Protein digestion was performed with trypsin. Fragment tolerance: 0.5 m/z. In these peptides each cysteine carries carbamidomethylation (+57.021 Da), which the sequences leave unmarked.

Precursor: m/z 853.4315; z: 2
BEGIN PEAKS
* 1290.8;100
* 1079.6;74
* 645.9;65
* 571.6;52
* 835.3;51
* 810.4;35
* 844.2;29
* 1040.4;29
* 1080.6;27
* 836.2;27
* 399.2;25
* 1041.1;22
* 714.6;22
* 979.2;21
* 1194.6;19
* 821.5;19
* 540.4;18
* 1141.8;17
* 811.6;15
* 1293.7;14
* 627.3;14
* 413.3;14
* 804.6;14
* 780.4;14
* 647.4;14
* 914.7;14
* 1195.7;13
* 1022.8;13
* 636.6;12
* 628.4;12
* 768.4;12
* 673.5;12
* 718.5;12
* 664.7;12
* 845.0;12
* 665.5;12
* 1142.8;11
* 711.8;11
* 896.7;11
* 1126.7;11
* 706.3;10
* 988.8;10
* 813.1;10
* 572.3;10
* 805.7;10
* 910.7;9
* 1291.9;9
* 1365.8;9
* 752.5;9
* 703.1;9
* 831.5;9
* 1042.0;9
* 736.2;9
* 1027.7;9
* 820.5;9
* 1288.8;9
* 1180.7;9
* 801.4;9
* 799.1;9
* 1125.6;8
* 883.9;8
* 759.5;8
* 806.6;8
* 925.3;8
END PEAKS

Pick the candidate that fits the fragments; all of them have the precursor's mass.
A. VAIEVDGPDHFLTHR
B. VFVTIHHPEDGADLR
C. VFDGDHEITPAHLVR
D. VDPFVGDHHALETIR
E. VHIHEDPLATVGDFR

VAIEVDGPDHFLTHR, candidate A. The b and y ion matches total 15 for A, 1 for B, 0 for C, 0 for D and 0 for E.

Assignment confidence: 99%
Ion assignments:
413.3: y3 or b4
540.4: y9(2+)
627.3: b6
647.4: y11(2+) or b12(2+)
673.5: y5
759.5: y13-H2O(2+)
768.4: y13(2+)
810.4: y6
811.6: y6+i
925.3: y7
1079.6: y9
1080.6: y9+i
1180.7: b11
1194.6: y10
1195.7: y10+i
1293.7: b12 or y11